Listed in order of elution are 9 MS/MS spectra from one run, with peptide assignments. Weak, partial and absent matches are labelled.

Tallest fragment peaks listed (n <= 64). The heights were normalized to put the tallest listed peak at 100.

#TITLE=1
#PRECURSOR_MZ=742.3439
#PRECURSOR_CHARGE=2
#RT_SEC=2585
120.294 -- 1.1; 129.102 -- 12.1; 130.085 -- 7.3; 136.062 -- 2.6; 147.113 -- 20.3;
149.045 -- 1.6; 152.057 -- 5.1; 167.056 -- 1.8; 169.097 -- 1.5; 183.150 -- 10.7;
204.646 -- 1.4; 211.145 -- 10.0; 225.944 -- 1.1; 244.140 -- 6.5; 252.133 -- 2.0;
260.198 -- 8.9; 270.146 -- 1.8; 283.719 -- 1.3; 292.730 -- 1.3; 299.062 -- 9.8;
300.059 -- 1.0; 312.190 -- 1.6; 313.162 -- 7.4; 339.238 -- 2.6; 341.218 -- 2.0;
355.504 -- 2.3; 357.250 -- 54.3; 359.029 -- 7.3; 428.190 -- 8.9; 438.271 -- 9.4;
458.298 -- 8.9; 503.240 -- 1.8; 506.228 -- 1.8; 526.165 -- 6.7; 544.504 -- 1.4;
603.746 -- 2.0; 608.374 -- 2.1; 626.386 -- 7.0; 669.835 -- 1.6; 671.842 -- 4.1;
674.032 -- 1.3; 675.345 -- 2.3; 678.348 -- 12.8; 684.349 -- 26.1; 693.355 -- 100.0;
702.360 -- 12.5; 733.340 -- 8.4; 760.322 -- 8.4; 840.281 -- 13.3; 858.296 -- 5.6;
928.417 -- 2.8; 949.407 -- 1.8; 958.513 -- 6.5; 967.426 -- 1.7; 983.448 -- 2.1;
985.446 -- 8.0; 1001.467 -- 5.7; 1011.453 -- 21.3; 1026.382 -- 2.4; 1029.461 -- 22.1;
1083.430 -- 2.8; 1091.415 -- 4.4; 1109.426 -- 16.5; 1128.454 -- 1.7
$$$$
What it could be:
* RSS(+79.97)DTSGSPATPLK (strong, 90%)
* RS(+79.97)SDTSGSPATPLK (very weak, 10%)
Localization is not certain.
Molecular formula: C57H99N18O26P; Mass error: +1.1 ppm; Matched intensity: 69%; Cleavages seen: 7 of 13; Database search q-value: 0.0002
What each peak is, assuming the first: precursor-H3PO4 2+ at 693.355, y3 at 357.250, b11-H3PO4 at 1029.461, y1 at 147.113, b11-H2O at 1109.426, b8-H2O at 840.281, y1-H2O at 129.102, internal PL-CO at 183.150, internal PL at 211.145, y2 at 260.198, y4 at 458.298, b4-H3PO4 at 428.190, b8-H3PO4 at 760.322, precursor-H2O 2+ at 733.340, b3-H3PO4 at 313.162, y1-NH3 at 130.085, y6 at 626.386, b4 at 526.165, b2 at 244.140, y10 at 958.513, b8 at 858.296, b10-H3PO4 at 928.417, y3-H2O at 339.238, b10 at 1026.382, y6-H2O at 608.374, internal PAT-H2O at 252.133, b12-H2O 2+ at 603.746, internal PAT at 270.146, internal TPL at 312.190, internal PA at 169.097

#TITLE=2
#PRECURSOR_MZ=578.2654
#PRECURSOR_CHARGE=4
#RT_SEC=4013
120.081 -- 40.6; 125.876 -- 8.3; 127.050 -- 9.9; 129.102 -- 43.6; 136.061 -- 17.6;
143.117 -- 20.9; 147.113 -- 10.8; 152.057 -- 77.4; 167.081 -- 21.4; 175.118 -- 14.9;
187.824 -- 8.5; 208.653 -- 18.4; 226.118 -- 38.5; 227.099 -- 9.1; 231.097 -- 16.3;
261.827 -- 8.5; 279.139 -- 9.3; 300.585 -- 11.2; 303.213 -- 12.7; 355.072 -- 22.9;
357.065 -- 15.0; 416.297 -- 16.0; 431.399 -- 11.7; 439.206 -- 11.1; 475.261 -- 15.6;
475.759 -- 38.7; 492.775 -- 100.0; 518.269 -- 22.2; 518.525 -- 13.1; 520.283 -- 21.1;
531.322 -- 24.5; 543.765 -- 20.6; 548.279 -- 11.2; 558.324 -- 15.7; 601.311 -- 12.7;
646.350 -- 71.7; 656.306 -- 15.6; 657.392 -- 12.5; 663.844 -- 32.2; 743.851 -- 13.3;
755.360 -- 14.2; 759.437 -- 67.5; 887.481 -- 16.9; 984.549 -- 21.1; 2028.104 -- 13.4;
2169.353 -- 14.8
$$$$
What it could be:
* TS(+79.97)PLKDNPS(+79.97)PEPQLDDIKR (moderate, 80%)
* T(+79.97)SPLKDNPS(+79.97)PEPQLDDIKR (very weak, 5%)
* anything else (very weak, 15%)
Localization is not certain.
What each peak is, assuming the first: y8 2+ at 492.775, y5 at 646.350, y6 at 759.437, y4 at 531.322, y8 at 984.549, y3 2+ at 208.653, y7 at 887.481, y3 at 416.297, y1 at 175.118, y2 at 303.213

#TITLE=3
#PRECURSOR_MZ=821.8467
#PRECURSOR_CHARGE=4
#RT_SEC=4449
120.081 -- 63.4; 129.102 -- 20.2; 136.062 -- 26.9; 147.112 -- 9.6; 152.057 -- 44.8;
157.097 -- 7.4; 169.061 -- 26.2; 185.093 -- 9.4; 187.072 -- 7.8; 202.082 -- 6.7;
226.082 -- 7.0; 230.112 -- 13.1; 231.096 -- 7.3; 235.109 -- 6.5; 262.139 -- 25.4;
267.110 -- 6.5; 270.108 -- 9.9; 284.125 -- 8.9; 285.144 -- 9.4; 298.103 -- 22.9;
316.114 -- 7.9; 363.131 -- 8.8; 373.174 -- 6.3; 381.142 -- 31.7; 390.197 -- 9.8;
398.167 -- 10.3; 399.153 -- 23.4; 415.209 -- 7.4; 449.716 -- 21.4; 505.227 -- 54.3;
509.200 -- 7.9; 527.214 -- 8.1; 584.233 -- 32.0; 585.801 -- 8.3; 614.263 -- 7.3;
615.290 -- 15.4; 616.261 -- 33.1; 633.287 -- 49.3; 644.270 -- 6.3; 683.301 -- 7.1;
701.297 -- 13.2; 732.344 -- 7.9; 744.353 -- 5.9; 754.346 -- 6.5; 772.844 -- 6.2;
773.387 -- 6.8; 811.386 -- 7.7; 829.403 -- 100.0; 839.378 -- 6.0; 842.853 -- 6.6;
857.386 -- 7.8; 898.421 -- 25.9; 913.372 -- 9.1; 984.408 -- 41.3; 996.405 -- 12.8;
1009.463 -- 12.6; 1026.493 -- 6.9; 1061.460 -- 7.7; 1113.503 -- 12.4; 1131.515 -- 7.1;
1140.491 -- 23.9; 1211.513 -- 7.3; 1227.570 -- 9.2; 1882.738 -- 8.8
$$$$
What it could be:
* EGETQGVAFEHESPADFQNSQS(+79.97)PVQDQDK (very strong, 99%)
Molecular formula: C134H199N38O57P; Mass error: -0.1 ppm; Matched intensity: 67%; Cleavages seen: 13 of 28; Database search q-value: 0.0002
What each peak is: y7 at 829.403, immonium F at 120.081, y4 at 505.227, y5 at 633.287, y5-NH3 at 616.261, b6-H2O at 584.233, b2-H2O at 169.061, y8-H3PO4 at 898.421, y2 at 262.139, b4-H2O at 399.153, b3-H2O at 298.103, y8-H3PO4 2+ at 449.716, y1-H2O at 129.102, b7 at 701.297, internal TQ at 230.112, y8 at 996.405, y10-H3PO4 at 1113.503, y3 at 390.197, y1 at 147.112, internal SP at 185.093, y11-H3PO4 at 1227.570, internal PAD at 284.125, b5-H2O at 527.214, y6 at 732.344, b3 at 316.114, b2 at 187.072, y7-H2O at 811.386, internal GV at 157.097, y7 2+ at 415.209, internal ET at 231.096, y10 at 1211.513, b7-H2O at 683.301, y9-H3PO4 at 1026.493, internal NS at 202.082, b16 2+ at 842.853, b8-H2O at 754.346, internal EH at 267.110, y3-NH3 at 373.174

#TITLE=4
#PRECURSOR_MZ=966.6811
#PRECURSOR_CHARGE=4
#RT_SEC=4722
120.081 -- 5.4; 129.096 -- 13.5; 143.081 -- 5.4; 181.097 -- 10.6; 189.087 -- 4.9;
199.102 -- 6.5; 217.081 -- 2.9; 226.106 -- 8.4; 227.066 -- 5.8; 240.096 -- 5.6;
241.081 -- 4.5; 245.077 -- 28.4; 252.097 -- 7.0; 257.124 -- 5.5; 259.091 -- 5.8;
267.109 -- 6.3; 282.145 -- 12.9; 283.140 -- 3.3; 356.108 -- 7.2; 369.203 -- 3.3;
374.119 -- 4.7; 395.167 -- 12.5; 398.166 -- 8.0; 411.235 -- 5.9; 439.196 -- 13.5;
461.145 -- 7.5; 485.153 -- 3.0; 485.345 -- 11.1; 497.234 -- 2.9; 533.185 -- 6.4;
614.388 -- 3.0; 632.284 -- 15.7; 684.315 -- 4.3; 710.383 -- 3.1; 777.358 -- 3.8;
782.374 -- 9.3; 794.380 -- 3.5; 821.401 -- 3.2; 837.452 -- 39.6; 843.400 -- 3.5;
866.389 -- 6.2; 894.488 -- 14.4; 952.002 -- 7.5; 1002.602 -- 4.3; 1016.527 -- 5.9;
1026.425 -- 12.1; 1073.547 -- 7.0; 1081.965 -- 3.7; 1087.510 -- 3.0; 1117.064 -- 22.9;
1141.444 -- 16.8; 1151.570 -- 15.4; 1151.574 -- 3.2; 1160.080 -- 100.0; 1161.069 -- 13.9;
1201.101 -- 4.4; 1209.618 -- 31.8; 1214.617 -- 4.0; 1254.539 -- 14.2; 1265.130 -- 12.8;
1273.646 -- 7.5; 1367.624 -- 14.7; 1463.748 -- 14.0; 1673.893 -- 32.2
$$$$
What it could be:
* STPTT(+79.97)PQGKPETTFLDQGC(+57.02)SSPVLIDC(+57.02)PHPNC(+57.02)NK (very weak, 30%)
* STPTTPQGKPETTFLDQGC(+57.02)SS(+79.97)PVLIDC(+57.02)PHPNC(+57.02)NK (very weak, 30%)
* STPTTPQGKPETTFLDQGC(+57.02)S(+79.97)SPVLIDC(+57.02)PHPNC(+57.02)NK (very weak, 10%)
* STPT(+79.97)TPQGKPETTFLDQGC(+57.02)SSPVLIDC(+57.02)PHPNC(+57.02)NK (very weak, 5%)
* anything else (very weak, 25%)
Localization is not certain.
What each peak is, assuming the first: y9 at 1141.444, y5 at 632.284, y11 at 1367.624, y10 at 1254.539, y8 at 1026.425, y13 2+ at 782.374, y7 at 866.389, immonium F at 120.081, b2 at 189.087, y11 2+ at 684.315, b14 2+ at 777.358

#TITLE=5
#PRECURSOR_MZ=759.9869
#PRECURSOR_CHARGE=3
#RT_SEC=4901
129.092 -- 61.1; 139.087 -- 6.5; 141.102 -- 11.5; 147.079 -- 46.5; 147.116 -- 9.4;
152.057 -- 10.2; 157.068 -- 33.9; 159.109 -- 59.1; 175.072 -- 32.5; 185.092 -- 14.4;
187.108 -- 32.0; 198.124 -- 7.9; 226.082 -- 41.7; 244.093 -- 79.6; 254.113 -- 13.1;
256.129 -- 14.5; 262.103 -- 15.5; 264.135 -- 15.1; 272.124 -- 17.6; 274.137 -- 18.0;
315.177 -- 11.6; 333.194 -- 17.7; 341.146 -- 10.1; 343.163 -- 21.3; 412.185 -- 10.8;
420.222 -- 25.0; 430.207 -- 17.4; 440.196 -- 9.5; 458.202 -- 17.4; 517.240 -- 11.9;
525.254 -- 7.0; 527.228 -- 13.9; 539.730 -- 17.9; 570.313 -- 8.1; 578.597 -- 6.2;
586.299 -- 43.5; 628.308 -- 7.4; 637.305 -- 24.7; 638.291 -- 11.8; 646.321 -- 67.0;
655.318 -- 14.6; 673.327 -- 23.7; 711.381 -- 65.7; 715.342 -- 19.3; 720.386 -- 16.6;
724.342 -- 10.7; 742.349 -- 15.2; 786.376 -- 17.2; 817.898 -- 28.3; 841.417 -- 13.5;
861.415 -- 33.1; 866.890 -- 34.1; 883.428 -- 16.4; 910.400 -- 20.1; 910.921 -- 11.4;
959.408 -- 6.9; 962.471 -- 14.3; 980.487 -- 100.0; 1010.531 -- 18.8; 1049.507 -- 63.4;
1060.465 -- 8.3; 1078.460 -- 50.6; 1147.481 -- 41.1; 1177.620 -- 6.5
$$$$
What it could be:
* SSSVSPSSWKS(+79.97)PPAS(+79.97)PESWK (strong, 95%)
Molecular formula: C94H142N24O38P2; Mass error: -0.1 ppm; Matched intensity: 51%; Cleavages seen: 7 of 19
What each peak is: y9-H3PO4 at 980.487, b3-H2O at 244.093, y5 at 646.321, y9 at 1078.460, a2 at 147.079, internal PSSWK at 586.299, y10-H3PO4 at 1147.481, y15-H3PO4 2+ at 866.890, b2 at 175.072, internal SV at 187.108, y3 at 420.222, b4-H2O at 343.163, y16-H3PO4 2+ at 910.400, y6-H3PO4 at 715.342, y9 2+ at 539.730, y2 at 333.194, internal SPS at 272.124, internal PSSW at 458.202, y7-H3PO4 at 786.376, y8-H3PO4 at 883.428, b3 at 262.103, internal SP at 185.092, internal SPS-H2O at 254.113, y11-H3PO4 2+ at 638.291, y9-H2O at 1060.465, y5-H2O at 628.308, y16 2+ at 959.408

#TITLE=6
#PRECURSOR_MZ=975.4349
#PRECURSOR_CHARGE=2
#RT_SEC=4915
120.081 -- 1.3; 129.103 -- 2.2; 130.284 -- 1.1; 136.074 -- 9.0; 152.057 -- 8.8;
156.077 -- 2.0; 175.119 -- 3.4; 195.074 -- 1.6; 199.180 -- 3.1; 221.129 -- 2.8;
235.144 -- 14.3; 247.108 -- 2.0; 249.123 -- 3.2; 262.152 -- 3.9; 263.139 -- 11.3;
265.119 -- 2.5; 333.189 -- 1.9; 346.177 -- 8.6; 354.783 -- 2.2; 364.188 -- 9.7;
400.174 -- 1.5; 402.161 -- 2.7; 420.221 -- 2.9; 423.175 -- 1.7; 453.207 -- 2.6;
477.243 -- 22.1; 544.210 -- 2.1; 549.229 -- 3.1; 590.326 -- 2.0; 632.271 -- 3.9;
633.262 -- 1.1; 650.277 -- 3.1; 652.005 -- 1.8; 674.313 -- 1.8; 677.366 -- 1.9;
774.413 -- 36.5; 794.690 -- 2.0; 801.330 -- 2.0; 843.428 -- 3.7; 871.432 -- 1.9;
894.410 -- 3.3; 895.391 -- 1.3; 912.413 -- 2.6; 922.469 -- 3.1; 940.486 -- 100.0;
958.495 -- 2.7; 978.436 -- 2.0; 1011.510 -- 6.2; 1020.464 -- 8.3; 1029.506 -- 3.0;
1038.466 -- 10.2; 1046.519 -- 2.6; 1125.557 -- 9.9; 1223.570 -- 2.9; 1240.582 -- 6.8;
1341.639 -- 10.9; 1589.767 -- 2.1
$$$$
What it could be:
* VYTFTDNAPS(+79.97)PSIGSASR (very strong, 99%)
Molecular formula: C81H125N22O32P; Mass error: -0.8 ppm; Matched intensity: 74%; Cleavages seen: 11 of 17; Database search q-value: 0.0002
What each peak is: y10-H3PO4 at 940.486, y8 at 774.413, y5 at 477.243, a2 at 235.144, b2 at 263.139, y14-H3PO4 at 1341.639, y10 at 1038.466, b3 at 364.188, immonium Y at 136.074, b3-H2O at 346.177, y2 at 262.152, y9-H3PO4 at 843.428, y1 at 175.119, b8-H2O at 894.410, internal TF at 249.123, y4 at 420.221, internal TF-CO at 221.129, internal TDNA at 402.161, b8 at 912.413, internal YT at 265.119, y16-H3PO4 at 1589.767, internal YT-H2O at 247.108, y6 at 590.326, y7 at 677.366, y3 at 333.189, immonium F at 120.081, b8-NH3 at 895.391

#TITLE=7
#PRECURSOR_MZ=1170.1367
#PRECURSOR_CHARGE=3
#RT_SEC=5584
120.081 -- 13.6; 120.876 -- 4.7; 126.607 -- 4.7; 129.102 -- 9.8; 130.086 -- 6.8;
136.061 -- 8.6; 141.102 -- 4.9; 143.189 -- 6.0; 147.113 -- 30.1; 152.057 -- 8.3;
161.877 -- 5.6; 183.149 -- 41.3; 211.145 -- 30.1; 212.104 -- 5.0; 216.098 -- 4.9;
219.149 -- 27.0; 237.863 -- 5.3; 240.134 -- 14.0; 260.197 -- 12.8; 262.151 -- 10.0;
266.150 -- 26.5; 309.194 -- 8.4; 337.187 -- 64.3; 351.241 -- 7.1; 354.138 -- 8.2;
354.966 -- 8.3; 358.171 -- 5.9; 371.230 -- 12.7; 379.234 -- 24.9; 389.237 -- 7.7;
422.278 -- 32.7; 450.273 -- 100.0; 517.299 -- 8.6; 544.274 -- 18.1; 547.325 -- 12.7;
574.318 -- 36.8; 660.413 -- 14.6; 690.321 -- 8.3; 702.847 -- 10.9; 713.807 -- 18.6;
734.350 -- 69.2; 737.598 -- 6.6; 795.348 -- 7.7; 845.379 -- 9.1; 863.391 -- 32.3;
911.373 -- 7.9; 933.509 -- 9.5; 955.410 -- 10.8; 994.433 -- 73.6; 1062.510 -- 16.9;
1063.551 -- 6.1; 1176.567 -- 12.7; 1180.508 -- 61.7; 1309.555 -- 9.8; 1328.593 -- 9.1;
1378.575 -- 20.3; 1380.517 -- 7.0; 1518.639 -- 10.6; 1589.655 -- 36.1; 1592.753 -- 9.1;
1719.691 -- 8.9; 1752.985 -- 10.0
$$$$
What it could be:
* LPPAAPIADSENNNSTMAS(+79.97)AS(+79.97)EGEMEC(+57.02)GQELK (moderate, 70%)
* LPPAAPIADSENNNS(+79.97)TMASAS(+79.97)EGEMEC(+57.02)GQELK (very weak, 10%)
* LPPAAPIADSENNNST(+79.97)MASAS(+79.97)EGEMEC(+57.02)GQELK (very weak, 10%)
Localization is not certain.
What each peak is, assuming the first: b5 at 450.273, y8 at 994.433, y6 at 734.350, internal PPAA at 337.187, y10 at 1180.508, a2 at 183.149, y5 at 574.318, a5 at 422.278, y7 at 863.391, y1 at 147.113, b2 at 211.145, internal PPA at 266.150, b4 at 379.234, y12-H3PO4 at 1378.575, b7 at 660.413, internal PAA at 240.134, y2 at 260.197, b6 at 547.325, y3-H2O at 371.230, y1-H2O at 129.102, y11 at 1309.555, b10 at 933.509, b16 at 1592.753, y7-H2O at 845.379, y4 at 517.299, y3 at 389.237, a4 at 351.241, y1-NH3 at 130.086

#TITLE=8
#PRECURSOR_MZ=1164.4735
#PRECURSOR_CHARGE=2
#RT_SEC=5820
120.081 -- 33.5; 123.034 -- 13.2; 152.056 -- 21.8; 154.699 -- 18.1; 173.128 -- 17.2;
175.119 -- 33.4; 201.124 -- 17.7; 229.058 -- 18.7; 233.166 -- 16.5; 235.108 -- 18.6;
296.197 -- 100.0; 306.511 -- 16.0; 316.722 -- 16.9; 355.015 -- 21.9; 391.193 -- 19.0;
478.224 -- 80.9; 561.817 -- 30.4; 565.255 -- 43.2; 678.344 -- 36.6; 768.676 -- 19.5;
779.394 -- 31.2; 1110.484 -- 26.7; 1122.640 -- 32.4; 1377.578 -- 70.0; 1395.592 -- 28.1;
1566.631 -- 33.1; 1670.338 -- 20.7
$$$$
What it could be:
* LSLFSDGDSS(+79.97)ESEDTLSSSER (weak, 40%)
* LSLFSDGDS(+79.97)SESEDTLSSSER (weak, 40%)
* anything else (very weak, 20%)
Localization is not certain.
What each peak is, assuming the first: b3-H2O at 296.197, y4 at 478.224, y5 at 565.255, y6 at 678.344, immonium F at 120.081, y1 at 175.119, y7 at 779.394, y13-H3PO4 at 1395.592, y10 at 1110.484, y3 at 391.193, internal FS at 235.108, b2 at 201.124, a2 at 173.128

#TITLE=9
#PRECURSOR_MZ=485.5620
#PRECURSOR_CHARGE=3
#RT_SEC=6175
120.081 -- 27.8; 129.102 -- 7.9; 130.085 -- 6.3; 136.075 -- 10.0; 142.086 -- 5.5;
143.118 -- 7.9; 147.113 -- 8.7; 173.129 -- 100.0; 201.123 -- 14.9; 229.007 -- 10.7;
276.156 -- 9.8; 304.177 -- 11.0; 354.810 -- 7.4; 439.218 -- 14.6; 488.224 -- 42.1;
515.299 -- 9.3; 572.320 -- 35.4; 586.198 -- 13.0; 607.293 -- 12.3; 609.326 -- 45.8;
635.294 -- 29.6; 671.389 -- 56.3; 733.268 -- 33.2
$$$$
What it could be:
* RFS(+79.97)DFLGLYEK (very strong, 99%)
Molecular formula: C65H96N15O21P; Mass error: -0.1 ppm; Matched intensity: 50%; Cleavages seen: 7 of 10; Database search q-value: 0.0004
What each peak is: y5 at 609.326, b4-H3PO4 at 488.224, b5 at 733.268, b5-H3PO4 at 635.294, immonium F at 120.081, y3 at 439.218, b4 at 586.198, b2 at 304.177, immonium Y at 136.075, y2 at 276.156, y1 at 147.113, y1-H2O at 129.102, y1-NH3 at 130.085

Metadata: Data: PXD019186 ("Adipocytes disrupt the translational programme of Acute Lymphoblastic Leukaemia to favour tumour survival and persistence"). The origin of the sample is Homo sapiens. Nalm-6 cells isolated from co-culture, lysed in urea buffer, reduced, alkylated and trypsin digested; desalted on Oasis HLB, phosphopeptides enriched with TiO2; nanoLC (EASY-Spray C18) Q Exactive Plus, data-dependent top-15 HCD. Cleaved with trypsin.